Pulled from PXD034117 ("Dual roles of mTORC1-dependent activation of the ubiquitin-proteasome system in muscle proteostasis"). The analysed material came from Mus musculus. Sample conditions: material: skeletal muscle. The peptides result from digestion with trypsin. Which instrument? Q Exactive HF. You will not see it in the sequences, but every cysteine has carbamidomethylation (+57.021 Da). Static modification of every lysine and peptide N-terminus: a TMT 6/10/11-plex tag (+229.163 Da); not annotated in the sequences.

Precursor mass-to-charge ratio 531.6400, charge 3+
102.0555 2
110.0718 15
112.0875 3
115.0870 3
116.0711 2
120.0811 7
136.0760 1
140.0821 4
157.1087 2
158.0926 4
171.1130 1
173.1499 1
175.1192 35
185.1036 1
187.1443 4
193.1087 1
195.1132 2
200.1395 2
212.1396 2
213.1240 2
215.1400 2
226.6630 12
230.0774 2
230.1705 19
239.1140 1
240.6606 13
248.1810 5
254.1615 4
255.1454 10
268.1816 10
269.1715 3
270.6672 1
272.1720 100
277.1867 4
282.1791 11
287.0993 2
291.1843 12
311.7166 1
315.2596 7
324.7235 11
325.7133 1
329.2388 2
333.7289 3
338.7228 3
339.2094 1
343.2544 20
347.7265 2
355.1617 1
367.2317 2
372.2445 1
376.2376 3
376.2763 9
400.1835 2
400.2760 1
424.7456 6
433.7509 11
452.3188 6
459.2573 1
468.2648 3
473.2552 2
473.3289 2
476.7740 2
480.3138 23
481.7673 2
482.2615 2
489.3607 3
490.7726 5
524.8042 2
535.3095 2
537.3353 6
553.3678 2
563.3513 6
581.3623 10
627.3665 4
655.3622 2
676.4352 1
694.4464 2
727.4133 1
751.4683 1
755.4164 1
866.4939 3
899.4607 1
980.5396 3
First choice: LHTLGDNLLDPR
Probability: 99%
Modified residues: only the fixed ones; Molecular formula: C67[13C]4H118N19[15N]O21; Monoisotopic mass: 1591.8885 Da; Precursor error: +6.1 ppm; Bonds covered: 9 of 11; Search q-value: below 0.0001; Protein match: Laminin subunit beta-2 (Lamb2, Q61292); Protein positions: 255-266; Precursor neutral mass: 1591.898 Da
Assignments: y1 = 175.1192, y2 = 272.1720, y6 = 727.4133, y8 = 899.4607, b1 = 343.2544, b2 = 480.3138, b2++ = 240.6606, b3 = 581.3623, b3++ = 291.1843, b4 = 694.4464, b4++ = 347.7265, b5 = 751.4683, b5++ = 376.2376, b6 = 866.4939, b6++ = 433.7509, b7 = 980.5396, b7++ = 490.7726, y1-H2O = 157.1087, y1-NH3 = 158.0926, y2-H2O = 254.1615, y2-NH3 = 255.1454, b3-H2O = 563.3513, b3-H2O++ = 282.1791, b4-H2O = 676.4352, b4-H2O++ = 338.7228, b5-H2O++ = 367.2317, b6-H2O++ = 424.7456, b7-H2O++ = 481.7673, b7-NH3++ = 482.2615, a1 = 315.2596, a2 = 452.3188, a3 = 553.3678, internal LG = 171.1130, internal TL-CO = 187.1443, internal TL = 215.1400, internal DN = 230.0774, internal HT = 239.1140, internal GDN = 287.0993, internal LGDN = 400.1835, imm. H = 110.0718, imm. R-NH3 = 112.0875, intact tag = 230.1705